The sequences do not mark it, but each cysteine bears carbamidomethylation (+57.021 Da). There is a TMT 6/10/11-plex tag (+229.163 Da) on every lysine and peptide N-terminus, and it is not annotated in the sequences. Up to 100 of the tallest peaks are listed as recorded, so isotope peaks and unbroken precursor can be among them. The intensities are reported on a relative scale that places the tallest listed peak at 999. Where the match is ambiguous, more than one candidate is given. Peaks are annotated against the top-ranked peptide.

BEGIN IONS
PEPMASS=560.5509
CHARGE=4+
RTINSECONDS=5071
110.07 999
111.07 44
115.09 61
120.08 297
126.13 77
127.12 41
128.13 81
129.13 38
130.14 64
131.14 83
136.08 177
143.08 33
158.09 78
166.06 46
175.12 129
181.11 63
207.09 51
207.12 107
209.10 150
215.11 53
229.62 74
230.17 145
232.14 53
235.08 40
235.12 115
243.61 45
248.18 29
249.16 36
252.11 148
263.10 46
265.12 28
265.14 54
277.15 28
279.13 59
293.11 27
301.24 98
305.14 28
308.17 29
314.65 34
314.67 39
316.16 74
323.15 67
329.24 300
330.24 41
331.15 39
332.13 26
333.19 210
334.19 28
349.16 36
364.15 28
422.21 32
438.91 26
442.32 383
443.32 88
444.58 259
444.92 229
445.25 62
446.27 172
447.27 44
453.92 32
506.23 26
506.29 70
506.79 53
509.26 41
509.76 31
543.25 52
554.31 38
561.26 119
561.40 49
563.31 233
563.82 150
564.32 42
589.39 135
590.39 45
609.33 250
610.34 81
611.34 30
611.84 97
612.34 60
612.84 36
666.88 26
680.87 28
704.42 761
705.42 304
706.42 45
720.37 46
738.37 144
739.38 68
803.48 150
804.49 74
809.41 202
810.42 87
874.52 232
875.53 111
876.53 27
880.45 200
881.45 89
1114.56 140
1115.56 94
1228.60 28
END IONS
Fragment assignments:
| m/z | ion |
|---|---|
| 175.12 | y1 |
| 232.14 | y2 |
| 333.19 | y3 |
| 446.27 | y4 |
| 609.33 | y5 |
| 738.37 | y6 |
| 809.41 | y7 |
| 880.45 | y8 |
| 509.26 | y9(2+) |
| 1114.56 | y10 |
| 1228.60 | y11 |
| 329.24 | b1 |
| 442.32 | b2 |
| 589.39 | b3 |
| 704.42 | b4 |
| 803.48 | b5 |
| 874.52 | b6 |
| 506.29 | b7(2+) |
| 563.31 | b8(2+) |
| 611.84 | b9(2+) |
| 453.92 | b10(3+) |
| 158.09 | y1-NH3 |
| 215.11 | y2-NH3 |
| 316.16 | y3-NH3 |
| 720.37 | y6-H2O |
| 554.31 | b8-H2O(2+) |
| 301.24 | a1 |
| 115.09 | int(AA-CO) |
| 143.08 | int(AA) |
| 181.11 | int(AH-CO) |
| 207.12 | int(PH-CO) |
| 209.10 | int(AH) |
| 235.12 | int(PH) |
| 249.16 | int(YL-CO) |
| 252.11 | int(HN) |
| 263.10 | int(FD) |
| 265.12 | int(EY-CO) |
| 277.15 | int(YL) |
| 293.11 | int(EY) |
| 308.17 | int(VAH) |
| 323.15 | int(AHN) |
| 349.16 | int(HNP) |
| 364.15 | int(AEY) |
| 422.21 | int(VAHN) |
| 506.23 | int(PHAAE) |
| 110.07 | imm(H) |
| 120.08 | imm(F) |
| 136.08 | imm(Y) |
| 230.17 | whole tag |
| 126.13 | reporter ion |
| 127.12 | reporter ion |
| 128.13 | reporter ion |
| 129.13 | reporter ion |
| 130.14 | reporter ion |
| 131.14 | reporter ion |
| 111.07 | imm(H) isotope |
| 330.24 | b1 isotope |
| 334.19 | y3 isotope |
| 443.32 | b2 isotope |
| 447.27 | y4 isotope |
| 506.79 | b7(2+) isotope |
| 509.76 | y9(2+) isotope |
| 563.82 | b8(2+) isotope |
| 564.32 | b8(2+) 2nd isotope |
| 590.39 | b3 isotope |
| 610.34 | y5 isotope |
| 611.34 | y5 2nd isotope |
| 612.34 | b9(2+) isotope |
| 612.84 | b9(2+) 2nd isotope |
| 705.42 | b4 isotope |
| 706.42 | b4 2nd isotope |
| 739.38 | y6 isotope |
| 804.49 | b5 isotope |
| 810.42 | y7 isotope |
| 875.53 | b6 isotope |
| 876.53 | b6 2nd isotope |
| 881.45 | y8 isotope |
| 1115.56 | y10 isotope |
Best candidate: VIFDVAHNPHAAEYLTGR, almost certain, 99%
Formula: C99[13C]4H156N27[15N]O28 | Theoretical neutral mass: 2238.1748 Da | Mass error: -0.2 ppm | Intensity explained: 87% | Backbone bonds with an ion: 17 of 17 | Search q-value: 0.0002 | Measured neutral mass: 2238.174 Da | Order not shown by the fragments: none

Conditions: Digestion of the proteins employed trypsin.